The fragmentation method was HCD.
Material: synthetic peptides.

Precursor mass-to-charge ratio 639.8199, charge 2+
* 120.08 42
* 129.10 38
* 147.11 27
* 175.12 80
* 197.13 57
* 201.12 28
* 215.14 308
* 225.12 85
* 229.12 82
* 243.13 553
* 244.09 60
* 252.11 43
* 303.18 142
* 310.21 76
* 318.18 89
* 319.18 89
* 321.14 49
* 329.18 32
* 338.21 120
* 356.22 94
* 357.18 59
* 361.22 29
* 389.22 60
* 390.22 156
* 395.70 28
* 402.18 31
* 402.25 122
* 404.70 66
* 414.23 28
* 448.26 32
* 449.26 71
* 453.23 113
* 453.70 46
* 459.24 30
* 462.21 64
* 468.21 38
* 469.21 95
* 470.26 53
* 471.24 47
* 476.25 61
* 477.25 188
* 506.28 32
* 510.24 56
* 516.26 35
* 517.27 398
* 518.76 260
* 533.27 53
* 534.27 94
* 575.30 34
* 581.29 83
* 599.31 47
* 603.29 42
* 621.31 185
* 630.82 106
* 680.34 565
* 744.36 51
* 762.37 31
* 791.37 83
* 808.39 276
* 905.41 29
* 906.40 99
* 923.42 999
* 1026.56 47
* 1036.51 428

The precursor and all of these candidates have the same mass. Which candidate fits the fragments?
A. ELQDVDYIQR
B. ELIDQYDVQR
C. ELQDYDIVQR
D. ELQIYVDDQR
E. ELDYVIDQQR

It is B, ELIDQYDVQR. A count of matched b and y ions gives 6 for A, 17 for B, 7 for C, 6 for D and 6 for E.

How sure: almost certain
Assignments: y7 923.42; y5 680.34; b2 243.13; y8 1036.51; y4 517.27; a2 215.14; y6 808.39; y8++ 518.76; y2 303.18; y3 402.25; b3-H2O 338.21; b4-H2O 453.23; y7-NH3 906.40; b3 356.22; b2-H2O 225.12; b5-H2O 581.29; y6-NH3 791.37; internal ID 229.12; y1 175.12; y6++ 404.70; y7++ 462.21; internal DQ 244.09; internal IDQ 357.18; y8-NH3++ 510.24; internal LIDQ 470.26; b6-H2O 744.36; b4 471.24; b5 599.31; y7-NH3++ 453.70; y9++ 575.30; b6 762.37; y7-H2O 905.41; y6-H2O++ 395.70; internal ID-CO 201.12